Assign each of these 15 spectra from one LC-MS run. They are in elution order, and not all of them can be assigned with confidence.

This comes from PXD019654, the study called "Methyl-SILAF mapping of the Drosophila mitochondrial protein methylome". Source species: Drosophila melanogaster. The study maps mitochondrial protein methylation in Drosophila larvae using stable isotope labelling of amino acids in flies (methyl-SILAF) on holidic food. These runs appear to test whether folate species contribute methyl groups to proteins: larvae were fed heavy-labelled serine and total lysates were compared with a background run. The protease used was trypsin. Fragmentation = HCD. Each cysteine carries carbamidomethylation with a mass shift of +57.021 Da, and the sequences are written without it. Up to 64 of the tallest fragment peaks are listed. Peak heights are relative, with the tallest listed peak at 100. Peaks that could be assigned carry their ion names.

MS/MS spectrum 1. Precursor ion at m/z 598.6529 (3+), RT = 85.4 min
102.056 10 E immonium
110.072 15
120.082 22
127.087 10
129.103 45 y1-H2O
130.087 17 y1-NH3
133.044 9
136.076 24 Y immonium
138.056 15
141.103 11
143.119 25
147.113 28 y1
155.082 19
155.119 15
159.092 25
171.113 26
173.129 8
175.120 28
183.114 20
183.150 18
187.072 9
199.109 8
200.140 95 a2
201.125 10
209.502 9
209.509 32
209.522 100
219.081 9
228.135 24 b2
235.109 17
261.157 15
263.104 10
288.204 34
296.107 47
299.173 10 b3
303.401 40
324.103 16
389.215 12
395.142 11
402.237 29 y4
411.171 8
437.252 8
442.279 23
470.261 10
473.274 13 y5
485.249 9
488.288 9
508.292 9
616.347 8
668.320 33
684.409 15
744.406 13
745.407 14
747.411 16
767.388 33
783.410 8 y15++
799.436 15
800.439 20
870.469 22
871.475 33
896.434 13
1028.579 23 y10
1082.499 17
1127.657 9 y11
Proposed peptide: NIAM[Oxidation]GYVAENLKAPGTK via the M+1 peak, good, 90%
Elemental formula: C78H129N21O25S; Source protein: Aminomethyltransferase (Gcst, Q5BII9); Stretches of unproven order: N1-I2, M4-Y6, A8-K12, P14-T16

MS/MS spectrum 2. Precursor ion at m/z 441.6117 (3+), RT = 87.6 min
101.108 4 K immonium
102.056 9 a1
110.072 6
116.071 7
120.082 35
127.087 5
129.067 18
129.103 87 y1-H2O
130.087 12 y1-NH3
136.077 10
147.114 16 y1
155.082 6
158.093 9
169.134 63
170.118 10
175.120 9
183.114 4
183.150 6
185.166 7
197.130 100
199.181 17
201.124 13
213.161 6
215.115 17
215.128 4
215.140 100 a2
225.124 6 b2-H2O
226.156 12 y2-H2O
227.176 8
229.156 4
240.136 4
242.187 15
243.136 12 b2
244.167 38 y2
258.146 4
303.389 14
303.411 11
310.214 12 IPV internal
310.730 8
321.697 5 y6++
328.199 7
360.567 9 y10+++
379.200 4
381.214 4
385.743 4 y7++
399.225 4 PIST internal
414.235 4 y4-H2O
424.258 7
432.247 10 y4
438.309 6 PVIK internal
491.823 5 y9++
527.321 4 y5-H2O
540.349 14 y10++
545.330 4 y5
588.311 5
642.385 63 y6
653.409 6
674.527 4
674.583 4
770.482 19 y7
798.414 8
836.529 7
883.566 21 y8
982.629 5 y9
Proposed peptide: EIPVIKPISTPK via the M+1 peak, firm, 99%
Elemental formula: C62H108N14O17; Source protein: RE54691p (Dmel\CG3803, Q9W1F5); Stretches of unproven order: E1-I2, S9-T10

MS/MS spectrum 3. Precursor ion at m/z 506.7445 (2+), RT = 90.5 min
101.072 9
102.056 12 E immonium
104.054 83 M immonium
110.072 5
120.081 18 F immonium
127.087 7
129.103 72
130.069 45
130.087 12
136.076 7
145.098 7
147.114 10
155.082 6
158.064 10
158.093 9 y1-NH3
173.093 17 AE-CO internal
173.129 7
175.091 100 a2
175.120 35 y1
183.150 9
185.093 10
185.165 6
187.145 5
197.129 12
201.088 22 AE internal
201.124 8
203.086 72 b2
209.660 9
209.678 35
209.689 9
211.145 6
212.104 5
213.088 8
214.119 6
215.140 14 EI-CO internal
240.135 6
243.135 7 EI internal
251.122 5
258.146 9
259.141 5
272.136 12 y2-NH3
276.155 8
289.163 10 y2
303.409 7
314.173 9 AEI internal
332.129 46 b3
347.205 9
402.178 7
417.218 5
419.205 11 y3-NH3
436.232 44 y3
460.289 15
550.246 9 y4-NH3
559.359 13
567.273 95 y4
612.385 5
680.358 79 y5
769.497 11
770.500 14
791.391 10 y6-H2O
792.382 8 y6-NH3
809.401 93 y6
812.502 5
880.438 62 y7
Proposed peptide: MAEIMFNR via the M+1 peak, firm, 99%
Elemental formula: C43H70N12O12S2; Source protein: LD27406p (Dmel\CG8531, Q7K0W1); Stretches of unproven order: none

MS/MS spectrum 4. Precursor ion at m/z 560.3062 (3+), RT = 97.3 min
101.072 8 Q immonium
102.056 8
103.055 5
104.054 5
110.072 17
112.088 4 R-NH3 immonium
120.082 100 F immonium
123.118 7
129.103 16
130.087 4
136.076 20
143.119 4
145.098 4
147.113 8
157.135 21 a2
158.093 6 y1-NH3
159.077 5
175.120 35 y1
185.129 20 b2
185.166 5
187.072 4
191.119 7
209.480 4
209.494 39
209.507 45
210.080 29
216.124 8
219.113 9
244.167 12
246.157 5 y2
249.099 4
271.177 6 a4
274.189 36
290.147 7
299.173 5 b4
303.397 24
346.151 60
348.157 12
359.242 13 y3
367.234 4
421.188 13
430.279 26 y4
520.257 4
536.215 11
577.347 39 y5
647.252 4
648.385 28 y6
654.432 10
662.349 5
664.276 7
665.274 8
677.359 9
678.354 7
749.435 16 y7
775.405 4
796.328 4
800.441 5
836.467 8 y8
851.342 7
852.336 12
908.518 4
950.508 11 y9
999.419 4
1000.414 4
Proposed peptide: LAGGLSTQNSTAFAIAR via the M+1 peak, firm, 99%
Elemental formula: C72H120N22O24; Source protein: AT02348p (UQCR-C2, Q9VV75); Stretches of unproven order: L1-A2, L5-Q8

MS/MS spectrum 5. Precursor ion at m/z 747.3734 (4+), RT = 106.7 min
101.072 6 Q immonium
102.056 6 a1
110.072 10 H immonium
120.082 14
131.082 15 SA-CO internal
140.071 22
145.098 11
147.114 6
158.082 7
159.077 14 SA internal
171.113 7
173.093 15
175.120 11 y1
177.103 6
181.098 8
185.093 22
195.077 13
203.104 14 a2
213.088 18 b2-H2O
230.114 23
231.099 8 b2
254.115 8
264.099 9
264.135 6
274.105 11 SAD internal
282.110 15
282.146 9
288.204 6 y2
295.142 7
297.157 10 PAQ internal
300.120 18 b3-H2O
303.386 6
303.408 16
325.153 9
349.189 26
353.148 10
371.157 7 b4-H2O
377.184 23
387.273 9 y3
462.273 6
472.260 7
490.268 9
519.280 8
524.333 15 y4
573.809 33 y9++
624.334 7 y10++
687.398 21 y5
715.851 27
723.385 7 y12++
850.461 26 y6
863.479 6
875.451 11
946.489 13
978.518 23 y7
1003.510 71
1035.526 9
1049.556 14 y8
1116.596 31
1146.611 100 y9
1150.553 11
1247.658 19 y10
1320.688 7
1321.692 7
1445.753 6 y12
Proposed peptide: ETSADGDSVNVHIVNPTTPAQYYHVLR via the M+3 peak, tentative, 60%; ETSADGDSVN[Deamidated]VHIVNPTTPAQYYHVLR via the M+2 peak, speculative, 15%; ETSADGDSVNVHIVN[Deamidated]PTTPAQYYHVLR via the M+2 peak, speculative, 10%
Either deamidation, or the instrument picked a heavier isotope.
Source protein: Probable 2-oxoadipate dehydrogenase complex component E1 homolog (Oadh, Q9VA02)

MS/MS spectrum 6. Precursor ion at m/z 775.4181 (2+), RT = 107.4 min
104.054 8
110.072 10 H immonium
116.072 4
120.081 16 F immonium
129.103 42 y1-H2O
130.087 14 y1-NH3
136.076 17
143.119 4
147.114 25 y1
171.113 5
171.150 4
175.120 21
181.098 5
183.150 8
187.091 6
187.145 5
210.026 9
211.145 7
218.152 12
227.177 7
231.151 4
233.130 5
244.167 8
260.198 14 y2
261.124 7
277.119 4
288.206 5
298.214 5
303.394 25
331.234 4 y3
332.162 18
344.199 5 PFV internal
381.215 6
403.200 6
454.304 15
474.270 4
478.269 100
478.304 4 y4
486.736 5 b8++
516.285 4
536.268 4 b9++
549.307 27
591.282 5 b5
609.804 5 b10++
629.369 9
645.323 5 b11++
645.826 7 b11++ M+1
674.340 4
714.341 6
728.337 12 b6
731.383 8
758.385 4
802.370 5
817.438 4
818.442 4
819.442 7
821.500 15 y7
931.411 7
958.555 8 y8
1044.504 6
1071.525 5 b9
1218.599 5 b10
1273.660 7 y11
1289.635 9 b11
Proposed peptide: KFEADHPFVFAIK via the M+1 peak, firm, 99%
Elemental formula: C76H109N17O18; Source protein: Serpin, putative (Spn43Ab, Q9U5W8); Stretches of unproven order: K1-F2, E3-D5, P7-F8

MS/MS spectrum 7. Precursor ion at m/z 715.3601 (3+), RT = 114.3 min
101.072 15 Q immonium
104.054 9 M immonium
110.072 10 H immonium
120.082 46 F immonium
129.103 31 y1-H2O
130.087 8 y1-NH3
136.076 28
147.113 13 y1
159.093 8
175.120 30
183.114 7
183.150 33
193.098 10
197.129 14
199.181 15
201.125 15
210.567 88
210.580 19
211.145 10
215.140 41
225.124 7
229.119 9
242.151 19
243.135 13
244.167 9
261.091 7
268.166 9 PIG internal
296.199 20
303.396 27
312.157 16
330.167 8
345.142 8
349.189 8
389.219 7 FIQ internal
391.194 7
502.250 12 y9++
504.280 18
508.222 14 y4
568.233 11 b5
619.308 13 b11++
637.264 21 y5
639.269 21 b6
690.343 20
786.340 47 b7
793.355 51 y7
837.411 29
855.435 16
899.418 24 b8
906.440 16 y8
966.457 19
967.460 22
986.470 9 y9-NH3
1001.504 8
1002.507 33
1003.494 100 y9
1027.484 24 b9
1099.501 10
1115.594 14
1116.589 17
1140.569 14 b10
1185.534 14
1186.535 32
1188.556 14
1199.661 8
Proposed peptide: MNHNAAFIQLPIGVESNCK via the M+1 peak, firm, 99%
Elemental formula: C92H147N27O28S2; Source protein: Elongation factor G, mitochondrial (mEFG1, Q9VM33); Stretches of unproven order: M1-A5, G13-V14, S16-C18

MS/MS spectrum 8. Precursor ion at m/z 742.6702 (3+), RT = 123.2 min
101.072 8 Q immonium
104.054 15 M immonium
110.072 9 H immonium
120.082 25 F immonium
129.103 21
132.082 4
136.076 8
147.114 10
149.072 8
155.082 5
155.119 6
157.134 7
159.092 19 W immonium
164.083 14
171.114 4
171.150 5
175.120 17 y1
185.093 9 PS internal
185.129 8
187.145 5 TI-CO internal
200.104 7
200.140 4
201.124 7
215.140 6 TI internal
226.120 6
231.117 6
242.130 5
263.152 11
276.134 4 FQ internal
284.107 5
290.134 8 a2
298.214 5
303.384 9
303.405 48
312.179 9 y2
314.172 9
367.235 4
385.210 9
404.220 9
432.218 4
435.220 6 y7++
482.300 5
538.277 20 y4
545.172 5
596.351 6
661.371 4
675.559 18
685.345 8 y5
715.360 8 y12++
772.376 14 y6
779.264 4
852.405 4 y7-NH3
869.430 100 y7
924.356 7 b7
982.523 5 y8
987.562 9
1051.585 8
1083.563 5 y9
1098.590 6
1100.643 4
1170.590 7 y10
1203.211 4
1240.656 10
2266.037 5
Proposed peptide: WMEDSFQMSTIPSFPEHR via the M+1 peak, firm, 99%
Elemental formula: C99H141N25O30S2; Source protein: LD44914p (Dmel\CG1635, Q95TK5); Stretches of unproven order: W1-F6, P15-E16

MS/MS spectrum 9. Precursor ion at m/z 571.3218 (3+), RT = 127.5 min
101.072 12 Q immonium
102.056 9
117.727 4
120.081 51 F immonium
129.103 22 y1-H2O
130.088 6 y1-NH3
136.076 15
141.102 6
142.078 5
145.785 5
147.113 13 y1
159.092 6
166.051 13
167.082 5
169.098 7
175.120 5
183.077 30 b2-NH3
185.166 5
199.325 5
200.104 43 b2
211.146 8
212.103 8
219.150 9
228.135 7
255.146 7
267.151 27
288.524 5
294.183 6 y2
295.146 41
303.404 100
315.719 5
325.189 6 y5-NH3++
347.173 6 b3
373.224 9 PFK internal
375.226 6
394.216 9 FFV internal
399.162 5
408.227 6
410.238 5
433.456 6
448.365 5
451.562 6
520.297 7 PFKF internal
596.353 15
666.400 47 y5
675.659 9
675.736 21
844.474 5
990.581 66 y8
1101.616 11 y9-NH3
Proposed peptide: AQFFVQPNIPFKFK via the M+1 peak, good, 90%
Elemental formula: C86H123N19O18; Source protein: Probable cytochrome P450 12e1, mitochondrial (Cyp12e1, Q9VGZ0); Stretches of unproven order: A1-Q2, F4-Q6, P7-I9, P10-K12

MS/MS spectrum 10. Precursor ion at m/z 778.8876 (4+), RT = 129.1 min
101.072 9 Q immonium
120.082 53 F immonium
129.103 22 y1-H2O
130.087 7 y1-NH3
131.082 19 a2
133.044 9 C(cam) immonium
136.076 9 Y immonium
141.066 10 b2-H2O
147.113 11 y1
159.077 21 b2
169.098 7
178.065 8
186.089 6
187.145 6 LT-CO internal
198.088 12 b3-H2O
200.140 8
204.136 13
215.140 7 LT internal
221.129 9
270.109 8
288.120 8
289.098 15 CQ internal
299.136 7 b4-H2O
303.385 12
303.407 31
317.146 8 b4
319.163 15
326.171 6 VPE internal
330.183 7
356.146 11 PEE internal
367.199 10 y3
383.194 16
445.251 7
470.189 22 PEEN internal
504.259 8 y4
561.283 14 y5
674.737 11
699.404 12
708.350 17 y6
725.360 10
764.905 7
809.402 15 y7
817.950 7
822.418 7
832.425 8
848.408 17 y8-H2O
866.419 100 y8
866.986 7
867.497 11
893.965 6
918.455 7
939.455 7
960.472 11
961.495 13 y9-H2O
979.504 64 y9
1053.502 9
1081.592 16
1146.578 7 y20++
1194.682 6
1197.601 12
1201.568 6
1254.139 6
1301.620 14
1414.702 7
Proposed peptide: ASGTCQLTFDNVRVPEENILGTFGHGYK via the M+2 peak, fair, 80%; another sequence or form, speculative, 20%

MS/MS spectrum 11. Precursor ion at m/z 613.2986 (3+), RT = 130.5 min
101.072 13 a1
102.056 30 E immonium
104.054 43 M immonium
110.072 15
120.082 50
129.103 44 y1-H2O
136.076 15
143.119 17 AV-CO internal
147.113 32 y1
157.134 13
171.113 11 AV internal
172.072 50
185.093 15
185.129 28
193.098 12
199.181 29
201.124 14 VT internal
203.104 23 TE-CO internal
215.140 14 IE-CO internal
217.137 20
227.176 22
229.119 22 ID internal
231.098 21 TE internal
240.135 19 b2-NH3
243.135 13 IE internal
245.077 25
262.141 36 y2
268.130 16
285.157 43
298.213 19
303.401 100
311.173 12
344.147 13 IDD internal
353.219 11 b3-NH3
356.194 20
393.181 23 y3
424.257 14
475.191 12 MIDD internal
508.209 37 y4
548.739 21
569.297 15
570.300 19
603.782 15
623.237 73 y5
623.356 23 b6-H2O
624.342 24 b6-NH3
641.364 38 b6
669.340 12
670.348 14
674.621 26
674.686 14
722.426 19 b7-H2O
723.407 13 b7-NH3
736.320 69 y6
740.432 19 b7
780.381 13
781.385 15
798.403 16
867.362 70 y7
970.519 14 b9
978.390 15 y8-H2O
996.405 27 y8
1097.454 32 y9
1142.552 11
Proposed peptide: QKIEAAVTEMIDDMDK via the M+1 peak, firm, 99%
Elemental formula: C76H129N19O29S2; Source protein: GEO08987p1 (Dmel\CG5323, Q7JVK8); Stretches of unproven order: Q1-A6

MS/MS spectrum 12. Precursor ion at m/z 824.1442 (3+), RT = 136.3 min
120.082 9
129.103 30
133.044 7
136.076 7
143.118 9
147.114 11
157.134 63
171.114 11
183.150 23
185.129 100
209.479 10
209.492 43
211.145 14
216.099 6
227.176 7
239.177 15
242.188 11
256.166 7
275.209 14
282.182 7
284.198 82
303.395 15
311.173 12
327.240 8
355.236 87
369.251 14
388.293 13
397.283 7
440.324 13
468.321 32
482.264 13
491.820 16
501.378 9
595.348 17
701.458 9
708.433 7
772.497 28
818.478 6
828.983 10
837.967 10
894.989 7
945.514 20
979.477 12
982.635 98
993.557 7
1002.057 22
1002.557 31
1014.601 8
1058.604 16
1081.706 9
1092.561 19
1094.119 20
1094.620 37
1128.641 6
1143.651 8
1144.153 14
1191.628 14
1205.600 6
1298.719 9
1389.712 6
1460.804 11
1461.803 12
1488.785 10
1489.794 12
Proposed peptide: not identified

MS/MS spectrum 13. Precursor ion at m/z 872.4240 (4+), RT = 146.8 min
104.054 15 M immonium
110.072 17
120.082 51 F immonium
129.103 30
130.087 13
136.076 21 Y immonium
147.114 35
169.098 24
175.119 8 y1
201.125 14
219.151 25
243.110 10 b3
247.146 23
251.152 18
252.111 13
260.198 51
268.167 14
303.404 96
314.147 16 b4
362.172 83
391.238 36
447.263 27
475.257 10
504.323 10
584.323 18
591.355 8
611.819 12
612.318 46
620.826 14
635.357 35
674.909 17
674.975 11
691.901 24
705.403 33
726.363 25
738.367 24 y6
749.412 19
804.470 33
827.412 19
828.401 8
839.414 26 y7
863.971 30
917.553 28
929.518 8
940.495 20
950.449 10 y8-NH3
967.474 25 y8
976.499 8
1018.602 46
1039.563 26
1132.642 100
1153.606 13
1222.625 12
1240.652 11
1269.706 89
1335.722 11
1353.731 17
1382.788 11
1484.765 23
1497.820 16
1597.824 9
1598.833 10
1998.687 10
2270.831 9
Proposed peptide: GANAVGYTSYPDNVVYKFCELAVQTGMDIFR via the M+1 peak, tentative, 55%; another sequence or form, tentative, 45%

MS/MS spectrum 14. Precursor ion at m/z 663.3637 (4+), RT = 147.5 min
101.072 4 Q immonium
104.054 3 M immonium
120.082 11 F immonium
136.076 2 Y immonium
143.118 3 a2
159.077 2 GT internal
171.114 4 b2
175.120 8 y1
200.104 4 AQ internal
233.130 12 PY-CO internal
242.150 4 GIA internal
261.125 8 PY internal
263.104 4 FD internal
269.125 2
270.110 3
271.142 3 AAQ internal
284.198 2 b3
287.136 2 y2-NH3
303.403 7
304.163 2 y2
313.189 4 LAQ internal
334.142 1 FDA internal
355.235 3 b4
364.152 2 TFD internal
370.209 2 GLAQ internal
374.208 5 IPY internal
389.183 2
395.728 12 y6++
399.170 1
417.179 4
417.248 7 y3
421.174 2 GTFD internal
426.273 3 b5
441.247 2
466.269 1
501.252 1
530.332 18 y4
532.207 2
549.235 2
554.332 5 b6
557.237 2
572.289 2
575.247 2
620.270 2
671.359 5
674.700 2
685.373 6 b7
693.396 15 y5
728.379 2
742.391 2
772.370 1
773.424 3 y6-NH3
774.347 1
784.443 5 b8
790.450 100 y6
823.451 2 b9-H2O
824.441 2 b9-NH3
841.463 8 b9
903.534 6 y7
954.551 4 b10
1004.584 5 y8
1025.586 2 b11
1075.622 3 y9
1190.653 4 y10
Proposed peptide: IGIAAQMVGLAQGTFDATIPYLLER via the M+2 peak, firm, 99%
Elemental formula: C120H194N30O35S; Stretches of unproven order: I1-G2, Q12-F15

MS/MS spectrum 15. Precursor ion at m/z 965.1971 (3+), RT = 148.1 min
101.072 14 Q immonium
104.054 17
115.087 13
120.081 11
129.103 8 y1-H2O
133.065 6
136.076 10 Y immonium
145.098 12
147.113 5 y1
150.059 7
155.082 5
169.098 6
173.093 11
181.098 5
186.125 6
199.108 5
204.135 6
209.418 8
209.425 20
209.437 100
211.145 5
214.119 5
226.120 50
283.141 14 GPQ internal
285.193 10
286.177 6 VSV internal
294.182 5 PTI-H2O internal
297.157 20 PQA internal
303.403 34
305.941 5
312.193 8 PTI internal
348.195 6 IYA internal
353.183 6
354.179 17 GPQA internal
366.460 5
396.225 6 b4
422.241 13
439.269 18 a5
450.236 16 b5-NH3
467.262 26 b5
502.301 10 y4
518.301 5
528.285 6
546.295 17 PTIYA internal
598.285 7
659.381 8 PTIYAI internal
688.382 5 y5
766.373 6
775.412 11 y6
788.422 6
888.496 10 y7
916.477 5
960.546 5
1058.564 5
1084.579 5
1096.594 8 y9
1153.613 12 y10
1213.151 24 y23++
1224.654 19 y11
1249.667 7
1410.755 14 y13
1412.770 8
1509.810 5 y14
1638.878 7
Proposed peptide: LGPQAPTIYAIEGAVSVAGHALSWLQNK via the M+2 peak, good, 90%
Elemental formula: C132H207N35O38; Source protein: glycerol kinase (Gk2, Q961K9); Stretches of unproven order: L1-Q4, P6-A14, S16-V17, H20-A21, L25-N27